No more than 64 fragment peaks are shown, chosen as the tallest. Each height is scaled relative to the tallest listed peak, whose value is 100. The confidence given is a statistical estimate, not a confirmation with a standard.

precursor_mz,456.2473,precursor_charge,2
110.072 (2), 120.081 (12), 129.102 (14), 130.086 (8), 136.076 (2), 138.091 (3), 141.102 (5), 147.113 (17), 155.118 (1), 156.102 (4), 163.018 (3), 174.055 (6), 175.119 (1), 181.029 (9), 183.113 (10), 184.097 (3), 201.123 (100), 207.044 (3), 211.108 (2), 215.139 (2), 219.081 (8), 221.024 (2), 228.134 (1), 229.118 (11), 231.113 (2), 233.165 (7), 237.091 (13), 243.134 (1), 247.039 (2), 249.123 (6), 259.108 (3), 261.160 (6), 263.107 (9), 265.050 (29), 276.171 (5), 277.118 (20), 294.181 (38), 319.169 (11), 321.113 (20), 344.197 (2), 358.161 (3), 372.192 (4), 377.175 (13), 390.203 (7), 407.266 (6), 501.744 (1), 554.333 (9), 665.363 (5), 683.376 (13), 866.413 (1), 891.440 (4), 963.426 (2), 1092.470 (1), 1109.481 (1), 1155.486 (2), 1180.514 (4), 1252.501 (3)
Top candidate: DLEFIFK 0.99
Monoisotopic mass: 910.4800 Da
Mass error: +0.0 ppm
Bonds covered: 5 of 6
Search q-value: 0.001
Neutral mass: 910.480 Da
Order taken from the database: D1-L2
Matched peaks:
110.072 (2) (unknown), 120.081 (12) (imm F), 129.102 (14) (y1-H2O), 130.086 (8) (y1-NH3), 136.076 (2) (unknown), 138.091 (3) (unknown), 141.102 (5) (unknown), 147.113 (17) (y1), 155.118 (1) (unknown), 156.102 (4) (unknown), 163.018 (3) (unknown), 174.055 (6) (unknown), 175.119 (1) (unknown), 181.029 (9) (unknown), 183.113 (10) (unknown), 184.097 (3) (unknown), 201.123 (100) (a2), 207.044 (3) (unknown), 211.108 (2) (b2-H2O), 215.139 (2) (internal-LE-CO), 219.081 (8) (unknown), 221.024 (2) (unknown), 228.134 (1) (unknown), 229.118 (11) (b2), 231.113 (2) (unknown), 233.165 (7) (internal-FI-CO), 237.091 (13) (unknown), 243.134 (1) (internal-LE), 247.039 (2) (unknown), 249.123 (6) (internal-EF-CO), 259.108 (3) (internal-EF-H2O), 261.160 (6) (internal-FI), 263.107 (9) (unknown), 265.050 (29) (unknown), 276.171 (5) (y2-H2O), 277.118 (20) (internal-EF), 294.181 (38) (y2), 319.169 (11) (unknown), 321.113 (20) (unknown), 344.197 (2) (unknown), 358.161 (3) (b3), 372.192 (4) (internal-LEF-H2O), 377.175 (13) (unknown), 390.203 (7) (internal-LEF), 407.266 (6) (y3), 501.744 (1) (unknown), 554.333 (9) (y4), 665.363 (5) (y5-H2O), 683.376 (13) (y5), 866.413 (1) (unknown), 891.440 (4) (unknown), 963.426 (2) (unknown), 1092.470 (1) (unknown), 1109.481 (1) (unknown), 1155.486 (2) (unknown), 1180.514 (4) (unknown), 1252.501 (3) (unknown)

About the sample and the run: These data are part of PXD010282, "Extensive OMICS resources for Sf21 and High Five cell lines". Species in the dataset: Spodoptera frugiperda and Trichoplusia ni. The sample: strain: Sf21; material: cells; extract: tryptic peptides, high pH reversed-phase prefractionated; method: MaxQuant Andromeda peak list, HCD FTMS. Protease used: trypsin. The software merged each recognised isotope cluster into one peak at charge 1.